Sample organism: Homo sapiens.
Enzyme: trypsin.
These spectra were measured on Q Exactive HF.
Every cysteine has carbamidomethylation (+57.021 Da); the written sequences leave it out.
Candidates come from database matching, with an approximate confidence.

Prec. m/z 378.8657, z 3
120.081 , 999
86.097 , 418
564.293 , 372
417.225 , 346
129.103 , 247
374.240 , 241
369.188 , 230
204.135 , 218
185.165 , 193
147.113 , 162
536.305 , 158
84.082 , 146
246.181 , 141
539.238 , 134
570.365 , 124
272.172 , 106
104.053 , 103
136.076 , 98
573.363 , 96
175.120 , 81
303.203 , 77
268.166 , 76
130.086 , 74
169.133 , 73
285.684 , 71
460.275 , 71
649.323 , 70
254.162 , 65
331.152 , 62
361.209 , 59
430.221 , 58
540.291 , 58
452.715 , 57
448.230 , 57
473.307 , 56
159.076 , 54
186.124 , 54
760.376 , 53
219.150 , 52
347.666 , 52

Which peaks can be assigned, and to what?
147.113 is y1 +K | 246.181 is y2 +V | 361.209 is y3 +D | 460.275 is y4 +V | 573.363 is y5 +I | 159.076 is b2 +SA | 129.103 is y1-H2O | 130.086 is y1-NH3 | 84.082 is immonium K-NH3 | 86.097 is immonium L/I | 104.053 is immonium M

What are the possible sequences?
SASNMAIVDVK
Confidence in the match: 99%
Further peaks fit a co-eluting peptide: RPYFPVAVGK (3+, m/z 378.55): 204.135 is y2 | 254.162 is b2 | 303.203 is y3 | 374.240 is y4 | 417.225 is b3 | 473.307 is y5 | 564.293 is b4 | 570.365 is y6